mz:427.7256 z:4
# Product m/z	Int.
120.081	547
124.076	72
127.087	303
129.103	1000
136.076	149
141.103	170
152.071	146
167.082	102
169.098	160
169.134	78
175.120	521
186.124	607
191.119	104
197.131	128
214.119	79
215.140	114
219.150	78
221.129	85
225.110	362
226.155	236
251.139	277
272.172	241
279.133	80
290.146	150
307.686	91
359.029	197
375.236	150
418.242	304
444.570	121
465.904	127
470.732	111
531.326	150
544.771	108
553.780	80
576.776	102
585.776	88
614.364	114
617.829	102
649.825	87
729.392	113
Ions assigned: 175.120 -> y1+, 290.146 -> y2+, 418.242 -> y3+, 531.326 -> y4+, 470.732 -> y7++, 585.776 -> y9++, 649.825 -> y10++, 465.904 -> y11+++, 214.119 -> b2+, 614.364 -> y5-CH4SO+, 729.392 -> y6-CH4SO+, 553.780 -> y9-CH4SO++, 576.776 -> y9-H2O++, 617.829 -> y10-CH4SO++, 186.124 -> a2+, 120.081 -> imm. F
Suggested sequence: NVVPKETFDM(+15.99)IKDR (almost certain)
PTMs: oxidation on M10
Molecular formula: C74H122N20O24S
Calculated mass: 1706.8662 Da
Precursor mass error: +4.2 ppm
Matched intensity: 42%
Bond coverage: 9 of 13
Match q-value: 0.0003
Residues whose order the peaks leave open: N1-V2, E6-T7, F8-M10

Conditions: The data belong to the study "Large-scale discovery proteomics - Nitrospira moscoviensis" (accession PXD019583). The sample analysed here came from Nitrospira moscoviensis. Sample details: strain: M-1; genome: NZ_CP011801.1; material: cells; medium: NOB mineral salts medium with nitrite; setting: membrane bioreactor, steady state; extract: membrane protein fraction (DDM solubilised). The enzyme used for digestion was trypsin. MS instrument: Q Exactive.